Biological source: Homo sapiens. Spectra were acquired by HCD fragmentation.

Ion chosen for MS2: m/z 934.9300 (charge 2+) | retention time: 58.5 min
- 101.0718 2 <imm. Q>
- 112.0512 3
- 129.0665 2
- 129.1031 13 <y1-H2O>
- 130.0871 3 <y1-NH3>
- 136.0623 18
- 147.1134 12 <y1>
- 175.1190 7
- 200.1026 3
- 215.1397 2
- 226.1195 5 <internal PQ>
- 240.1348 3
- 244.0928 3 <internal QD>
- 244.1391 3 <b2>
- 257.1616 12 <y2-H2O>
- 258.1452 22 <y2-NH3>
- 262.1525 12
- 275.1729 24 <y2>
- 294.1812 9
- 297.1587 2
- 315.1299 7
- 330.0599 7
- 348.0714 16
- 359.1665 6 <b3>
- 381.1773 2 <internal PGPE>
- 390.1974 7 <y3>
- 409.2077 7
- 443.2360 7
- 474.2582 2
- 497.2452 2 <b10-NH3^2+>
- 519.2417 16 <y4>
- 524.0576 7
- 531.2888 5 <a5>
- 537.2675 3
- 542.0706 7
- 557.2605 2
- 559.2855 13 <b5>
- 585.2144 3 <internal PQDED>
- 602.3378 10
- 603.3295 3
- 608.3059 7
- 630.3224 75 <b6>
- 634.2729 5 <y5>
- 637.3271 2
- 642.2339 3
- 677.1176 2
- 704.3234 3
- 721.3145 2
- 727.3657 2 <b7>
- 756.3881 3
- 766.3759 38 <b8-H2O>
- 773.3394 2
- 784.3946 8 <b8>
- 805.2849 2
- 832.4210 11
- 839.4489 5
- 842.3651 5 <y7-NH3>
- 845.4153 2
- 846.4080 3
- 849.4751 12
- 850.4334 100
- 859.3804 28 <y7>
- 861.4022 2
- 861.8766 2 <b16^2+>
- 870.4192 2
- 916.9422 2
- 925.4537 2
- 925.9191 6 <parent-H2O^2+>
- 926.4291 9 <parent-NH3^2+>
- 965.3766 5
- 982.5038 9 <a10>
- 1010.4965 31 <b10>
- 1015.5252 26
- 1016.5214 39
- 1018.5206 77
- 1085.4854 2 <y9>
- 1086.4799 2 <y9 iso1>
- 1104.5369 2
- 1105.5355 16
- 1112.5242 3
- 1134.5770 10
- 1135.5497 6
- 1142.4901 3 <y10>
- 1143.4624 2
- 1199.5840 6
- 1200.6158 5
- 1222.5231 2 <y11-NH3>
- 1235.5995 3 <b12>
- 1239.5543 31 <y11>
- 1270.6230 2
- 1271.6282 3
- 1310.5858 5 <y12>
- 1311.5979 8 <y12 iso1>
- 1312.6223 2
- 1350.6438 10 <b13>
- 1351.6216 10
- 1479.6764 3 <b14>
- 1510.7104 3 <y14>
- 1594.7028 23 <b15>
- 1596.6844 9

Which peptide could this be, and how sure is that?
SRDSLAPGPEPQDEDQK
Estimated probability: 99%

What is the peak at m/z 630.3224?
Peak m/z 630.3224 -> b6: the first 6 residues (SRDSLA), charge 1+.

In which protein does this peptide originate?
Rho guanine nucleotide exchange factor 10 (ARHGEF10, O15013), residues 1229 to 1245.